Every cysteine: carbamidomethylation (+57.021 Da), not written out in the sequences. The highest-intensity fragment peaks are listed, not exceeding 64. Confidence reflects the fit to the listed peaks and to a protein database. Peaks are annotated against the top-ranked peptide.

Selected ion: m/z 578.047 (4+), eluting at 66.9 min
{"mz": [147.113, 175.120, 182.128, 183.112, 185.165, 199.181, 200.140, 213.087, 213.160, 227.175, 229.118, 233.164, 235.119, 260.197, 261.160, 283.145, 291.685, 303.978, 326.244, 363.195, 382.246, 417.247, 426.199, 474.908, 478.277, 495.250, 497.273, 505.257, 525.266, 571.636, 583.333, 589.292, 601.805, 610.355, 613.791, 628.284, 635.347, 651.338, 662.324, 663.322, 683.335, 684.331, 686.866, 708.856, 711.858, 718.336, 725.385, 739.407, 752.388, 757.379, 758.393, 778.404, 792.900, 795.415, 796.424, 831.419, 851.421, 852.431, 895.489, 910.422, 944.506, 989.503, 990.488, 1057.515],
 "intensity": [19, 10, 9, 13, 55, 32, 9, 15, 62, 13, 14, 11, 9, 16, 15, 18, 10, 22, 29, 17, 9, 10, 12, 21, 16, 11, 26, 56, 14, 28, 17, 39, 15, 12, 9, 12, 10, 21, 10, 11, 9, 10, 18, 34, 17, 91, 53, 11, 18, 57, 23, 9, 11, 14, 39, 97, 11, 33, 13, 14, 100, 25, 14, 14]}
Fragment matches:
147.113  y1
183.112  b4-17^2+
260.197  y2
363.195  b7^2+
382.246  b4
426.199  PDVN internal
495.250  y8^2+
497.273  b5
505.257  y13^3+
525.266  PDVNV internal
583.333  y4
601.805  y10^2+
610.355  b6
651.338  y11^2+
662.324  PDVNVH internal
708.856  y12^2+
725.385  b7
757.379  y13^2+
778.404  b8-18
792.900  y14^2+
795.415  y6
796.424  b8
852.431  y7
989.503  y8
990.488  b10-18
First choice: GPKVDIDAPDVNVHGPDWHLK [99%]
Elemental formula: C104H157N29O31
Monoisotopic mass: 2308.1600 Da
Share of listed intensity explained: 37%
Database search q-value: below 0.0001
Organism: Bos taurus

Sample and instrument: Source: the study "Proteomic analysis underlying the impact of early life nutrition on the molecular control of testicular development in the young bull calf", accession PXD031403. The sample was prepared from Bos taurus. Experimental condition: material: testes parenchyma. Protease used: trypsin. Fragmentation was carried out by HCD, with Q Exactive as the instrument.